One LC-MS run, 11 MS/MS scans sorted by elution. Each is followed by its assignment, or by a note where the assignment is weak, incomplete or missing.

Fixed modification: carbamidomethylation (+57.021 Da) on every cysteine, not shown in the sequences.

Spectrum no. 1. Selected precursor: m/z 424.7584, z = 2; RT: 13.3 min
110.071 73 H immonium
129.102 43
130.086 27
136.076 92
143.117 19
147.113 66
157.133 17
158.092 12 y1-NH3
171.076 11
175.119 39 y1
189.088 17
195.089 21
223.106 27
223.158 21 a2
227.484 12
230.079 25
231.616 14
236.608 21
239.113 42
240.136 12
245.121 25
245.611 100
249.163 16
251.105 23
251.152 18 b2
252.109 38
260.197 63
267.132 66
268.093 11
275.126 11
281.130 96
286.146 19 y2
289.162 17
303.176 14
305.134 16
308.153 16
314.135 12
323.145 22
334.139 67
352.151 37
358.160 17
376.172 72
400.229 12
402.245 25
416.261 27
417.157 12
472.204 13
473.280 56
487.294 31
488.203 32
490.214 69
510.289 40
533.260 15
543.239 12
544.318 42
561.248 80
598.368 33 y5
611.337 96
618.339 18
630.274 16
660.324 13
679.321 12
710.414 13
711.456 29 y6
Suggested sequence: HLIKAQ[Ammonia-loss]R, probability 30% or none of these, probability 70%
Precursor neutral mass: 847.502 Da

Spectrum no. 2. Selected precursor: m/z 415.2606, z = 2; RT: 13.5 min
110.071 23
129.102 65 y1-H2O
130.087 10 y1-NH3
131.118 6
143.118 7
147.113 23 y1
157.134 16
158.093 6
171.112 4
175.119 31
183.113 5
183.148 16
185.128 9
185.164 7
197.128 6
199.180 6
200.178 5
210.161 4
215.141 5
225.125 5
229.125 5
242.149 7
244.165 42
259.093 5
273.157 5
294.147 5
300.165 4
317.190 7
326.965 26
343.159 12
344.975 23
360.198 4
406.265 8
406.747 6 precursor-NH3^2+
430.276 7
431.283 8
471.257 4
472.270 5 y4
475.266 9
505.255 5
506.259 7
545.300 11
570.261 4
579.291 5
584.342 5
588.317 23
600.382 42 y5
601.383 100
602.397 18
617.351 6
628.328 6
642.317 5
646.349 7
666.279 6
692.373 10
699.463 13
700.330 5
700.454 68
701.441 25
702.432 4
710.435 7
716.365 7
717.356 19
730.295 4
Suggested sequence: KTKQ[Ammonia-loss]TLK, probability 25% or KVADGLVK, probability 5% or none of these, probability 70%
Precursor neutral mass: 828.507 Da

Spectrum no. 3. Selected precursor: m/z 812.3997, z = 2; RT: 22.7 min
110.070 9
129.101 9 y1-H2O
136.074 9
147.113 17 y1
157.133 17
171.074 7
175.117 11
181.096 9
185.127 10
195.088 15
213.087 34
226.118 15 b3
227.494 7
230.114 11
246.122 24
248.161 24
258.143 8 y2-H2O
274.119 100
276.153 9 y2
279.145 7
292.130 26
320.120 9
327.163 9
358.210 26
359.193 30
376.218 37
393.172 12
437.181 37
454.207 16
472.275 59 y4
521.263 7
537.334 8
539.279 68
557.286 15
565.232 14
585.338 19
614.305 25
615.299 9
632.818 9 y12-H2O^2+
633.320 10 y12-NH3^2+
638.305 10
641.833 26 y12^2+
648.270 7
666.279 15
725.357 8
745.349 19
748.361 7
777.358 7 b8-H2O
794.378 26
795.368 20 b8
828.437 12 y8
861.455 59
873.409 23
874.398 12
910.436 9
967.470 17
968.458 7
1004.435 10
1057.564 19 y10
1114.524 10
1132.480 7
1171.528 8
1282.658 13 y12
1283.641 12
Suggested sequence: GAPDPQTQDAGIPVEK picked at isotope +1, probability 80% or none of these, probability 20%
Precursor neutral mass: 1622.785 Da (M+1 peak)

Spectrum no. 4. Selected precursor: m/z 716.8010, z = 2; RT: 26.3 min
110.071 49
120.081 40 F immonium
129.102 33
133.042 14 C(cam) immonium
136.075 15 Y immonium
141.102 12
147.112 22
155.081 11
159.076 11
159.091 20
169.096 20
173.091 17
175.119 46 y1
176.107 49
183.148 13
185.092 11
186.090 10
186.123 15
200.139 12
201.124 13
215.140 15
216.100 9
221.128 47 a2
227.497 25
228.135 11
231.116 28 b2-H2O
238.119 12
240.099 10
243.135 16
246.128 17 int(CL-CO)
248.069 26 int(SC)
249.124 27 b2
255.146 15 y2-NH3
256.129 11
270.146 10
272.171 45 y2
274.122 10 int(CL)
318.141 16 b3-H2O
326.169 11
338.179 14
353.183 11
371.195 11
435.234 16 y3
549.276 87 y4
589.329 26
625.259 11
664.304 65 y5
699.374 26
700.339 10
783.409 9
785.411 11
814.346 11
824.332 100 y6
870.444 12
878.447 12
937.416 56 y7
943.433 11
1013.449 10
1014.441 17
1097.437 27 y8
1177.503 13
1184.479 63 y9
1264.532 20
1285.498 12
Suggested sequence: FTSCLCN[Deamidated]NYPR, probability 95%
Calculated monoisotopic mass: 1431.5911 Da | Share of listed intensity explained: 52% | Protein's organism: Bos taurus | Precursor neutral mass: 1431.587 Da

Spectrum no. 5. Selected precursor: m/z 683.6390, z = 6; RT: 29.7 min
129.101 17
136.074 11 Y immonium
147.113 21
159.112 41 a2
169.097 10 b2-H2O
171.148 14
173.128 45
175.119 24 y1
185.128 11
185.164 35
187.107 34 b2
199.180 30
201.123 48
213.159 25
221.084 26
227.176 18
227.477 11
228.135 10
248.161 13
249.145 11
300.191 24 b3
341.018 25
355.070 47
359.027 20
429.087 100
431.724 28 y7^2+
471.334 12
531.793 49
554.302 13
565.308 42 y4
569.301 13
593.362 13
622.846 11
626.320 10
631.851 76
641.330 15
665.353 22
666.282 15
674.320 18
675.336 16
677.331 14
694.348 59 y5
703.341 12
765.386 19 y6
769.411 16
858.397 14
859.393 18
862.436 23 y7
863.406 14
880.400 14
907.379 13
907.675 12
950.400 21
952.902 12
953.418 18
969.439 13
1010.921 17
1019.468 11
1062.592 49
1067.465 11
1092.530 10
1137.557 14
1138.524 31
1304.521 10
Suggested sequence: SVIVVEDDNDEDGDDLLHHHHGSHAGSSSGDPAEYNLR picked at isotope +1, probability 55% or none of these, probability 45%
Precursor neutral mass: 4095.790 Da (M+1 peak)

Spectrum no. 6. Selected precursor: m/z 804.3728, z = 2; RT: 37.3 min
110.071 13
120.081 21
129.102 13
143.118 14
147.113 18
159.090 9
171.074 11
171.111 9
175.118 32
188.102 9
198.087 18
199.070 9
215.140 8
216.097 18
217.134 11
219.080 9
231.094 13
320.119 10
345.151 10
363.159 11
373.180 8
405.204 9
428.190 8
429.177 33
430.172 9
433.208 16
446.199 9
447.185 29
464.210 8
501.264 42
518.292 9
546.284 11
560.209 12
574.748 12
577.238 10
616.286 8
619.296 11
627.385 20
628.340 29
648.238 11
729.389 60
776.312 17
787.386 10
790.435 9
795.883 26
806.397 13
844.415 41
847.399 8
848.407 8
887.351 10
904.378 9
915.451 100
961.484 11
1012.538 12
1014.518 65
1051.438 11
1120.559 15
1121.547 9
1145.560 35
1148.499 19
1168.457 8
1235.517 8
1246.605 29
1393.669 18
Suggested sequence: no confident match
Precursor neutral mass: 1606.731 Da

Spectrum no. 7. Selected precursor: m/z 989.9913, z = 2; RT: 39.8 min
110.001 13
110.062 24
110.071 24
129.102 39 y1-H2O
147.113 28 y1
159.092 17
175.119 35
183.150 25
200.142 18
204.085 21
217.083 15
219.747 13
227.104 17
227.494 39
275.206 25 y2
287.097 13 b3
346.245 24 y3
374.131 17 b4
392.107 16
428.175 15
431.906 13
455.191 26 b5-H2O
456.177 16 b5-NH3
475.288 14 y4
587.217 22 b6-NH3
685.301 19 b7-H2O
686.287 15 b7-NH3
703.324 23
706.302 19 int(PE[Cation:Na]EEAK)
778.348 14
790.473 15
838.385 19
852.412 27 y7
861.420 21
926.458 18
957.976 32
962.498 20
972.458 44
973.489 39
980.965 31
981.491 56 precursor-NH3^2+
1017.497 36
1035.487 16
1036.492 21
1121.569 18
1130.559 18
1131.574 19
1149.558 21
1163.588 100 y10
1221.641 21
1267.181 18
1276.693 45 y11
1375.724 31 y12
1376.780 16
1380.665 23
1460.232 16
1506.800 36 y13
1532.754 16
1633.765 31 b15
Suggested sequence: NGDSVMVLPTIPEEEAKK + a sodium ion in place of a proton (+21.982 Da) (site open), probability 90%
Protein's organism: Bos taurus | Precursor neutral mass: 1977.968 Da

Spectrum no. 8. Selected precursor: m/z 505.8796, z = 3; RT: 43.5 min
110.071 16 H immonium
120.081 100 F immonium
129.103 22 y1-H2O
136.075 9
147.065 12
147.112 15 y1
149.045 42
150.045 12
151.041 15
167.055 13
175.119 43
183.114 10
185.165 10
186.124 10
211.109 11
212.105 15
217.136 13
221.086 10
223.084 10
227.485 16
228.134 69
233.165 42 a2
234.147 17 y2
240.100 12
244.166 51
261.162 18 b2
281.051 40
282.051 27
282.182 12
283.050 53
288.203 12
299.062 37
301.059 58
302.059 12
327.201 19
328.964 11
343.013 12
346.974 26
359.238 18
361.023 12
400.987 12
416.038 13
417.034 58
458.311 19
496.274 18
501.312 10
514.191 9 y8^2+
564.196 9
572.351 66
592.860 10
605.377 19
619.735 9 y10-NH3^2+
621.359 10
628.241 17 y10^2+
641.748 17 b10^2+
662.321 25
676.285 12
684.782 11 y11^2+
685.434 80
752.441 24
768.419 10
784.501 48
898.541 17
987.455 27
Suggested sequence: FILDGWHEMDSK and a calcium ion in place of two protons (+37.947 Da), position not fixed by the fragments, probability 40% or none of these, probability 60%
Precursor neutral mass: 1514.617 Da

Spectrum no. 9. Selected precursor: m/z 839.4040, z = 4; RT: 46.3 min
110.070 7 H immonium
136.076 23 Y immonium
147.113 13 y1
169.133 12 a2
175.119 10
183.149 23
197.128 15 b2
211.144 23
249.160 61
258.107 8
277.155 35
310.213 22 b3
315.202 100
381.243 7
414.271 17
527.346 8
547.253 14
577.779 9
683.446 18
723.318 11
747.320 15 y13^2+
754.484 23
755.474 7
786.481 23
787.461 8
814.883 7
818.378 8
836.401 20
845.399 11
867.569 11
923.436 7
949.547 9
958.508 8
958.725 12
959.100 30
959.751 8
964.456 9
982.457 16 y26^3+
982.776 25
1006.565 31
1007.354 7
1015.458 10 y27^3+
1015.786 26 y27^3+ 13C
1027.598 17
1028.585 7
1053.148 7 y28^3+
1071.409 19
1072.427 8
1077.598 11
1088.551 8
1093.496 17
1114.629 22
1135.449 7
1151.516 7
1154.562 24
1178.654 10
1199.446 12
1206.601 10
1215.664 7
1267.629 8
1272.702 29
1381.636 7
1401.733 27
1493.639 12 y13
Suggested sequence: VPLVAPEDLRDDIIENAPTSHTEEYSGEEK picked at isotope +1, probability 45% or VPLVAPEDLRDDIIEN[Deamidated]APTSHTEEYSGEEK, probability 10% or none of these, probability 45%
Precursor neutral mass: 3353.587 Da (M+1 peak)

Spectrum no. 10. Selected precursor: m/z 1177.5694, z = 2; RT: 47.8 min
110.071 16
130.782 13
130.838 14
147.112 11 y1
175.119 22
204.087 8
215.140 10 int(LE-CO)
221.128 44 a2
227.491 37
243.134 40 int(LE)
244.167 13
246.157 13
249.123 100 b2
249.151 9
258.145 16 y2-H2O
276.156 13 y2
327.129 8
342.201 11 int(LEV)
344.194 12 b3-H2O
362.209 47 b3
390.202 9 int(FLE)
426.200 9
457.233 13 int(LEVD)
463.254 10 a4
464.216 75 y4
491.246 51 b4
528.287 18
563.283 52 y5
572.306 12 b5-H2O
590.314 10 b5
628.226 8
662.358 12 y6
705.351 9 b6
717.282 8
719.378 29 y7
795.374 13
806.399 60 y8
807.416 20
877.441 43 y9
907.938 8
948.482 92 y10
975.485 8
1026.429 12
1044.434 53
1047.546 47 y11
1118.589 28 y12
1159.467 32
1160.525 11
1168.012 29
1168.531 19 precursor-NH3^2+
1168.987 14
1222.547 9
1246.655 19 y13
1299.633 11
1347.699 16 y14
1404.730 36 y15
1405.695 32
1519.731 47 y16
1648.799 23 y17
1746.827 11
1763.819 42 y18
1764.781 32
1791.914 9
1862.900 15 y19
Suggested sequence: TFLEVDEN[Deamidated]GTQAVAASGVVGMEK picked at isotope +1, probability 90%
Calculated monoisotopic mass: 2352.1155 Da | Share of listed intensity explained: 68% | Protein's organism: Bos taurus | Precursor neutral mass: 2353.124 Da (M+1 peak)

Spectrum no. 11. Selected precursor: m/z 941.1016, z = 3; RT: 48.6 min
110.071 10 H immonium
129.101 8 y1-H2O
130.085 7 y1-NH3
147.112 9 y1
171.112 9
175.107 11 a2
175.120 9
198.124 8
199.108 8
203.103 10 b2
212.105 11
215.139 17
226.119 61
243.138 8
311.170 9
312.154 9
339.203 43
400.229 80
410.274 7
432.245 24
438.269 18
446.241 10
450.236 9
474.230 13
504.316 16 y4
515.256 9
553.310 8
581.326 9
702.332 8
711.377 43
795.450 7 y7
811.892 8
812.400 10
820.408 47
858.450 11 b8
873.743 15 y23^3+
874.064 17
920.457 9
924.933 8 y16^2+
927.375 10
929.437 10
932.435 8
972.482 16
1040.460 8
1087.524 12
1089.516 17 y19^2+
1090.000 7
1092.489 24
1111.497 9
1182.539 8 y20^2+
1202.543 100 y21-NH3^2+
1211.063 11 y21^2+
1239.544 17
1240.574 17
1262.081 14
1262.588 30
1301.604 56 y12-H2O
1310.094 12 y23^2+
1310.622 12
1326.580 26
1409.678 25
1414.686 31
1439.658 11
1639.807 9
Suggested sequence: TTPTGWTLDQCIQTGVDNPGHPFIK with a potassium ion in place of a proton (+37.956 Da) (unlocalised), probability 40% or none of these, probability 60%
Precursor neutral mass: 2820.283 Da

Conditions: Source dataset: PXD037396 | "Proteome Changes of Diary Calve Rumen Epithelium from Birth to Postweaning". In terms of species, the sample is from Bos taurus. Conditions of this sample: strain: Holstein; material: rumen epithelium. The proteins had been digested by trypsin. Peptides were fragmented with HCD and the spectra were recorded on Q Exactive HF.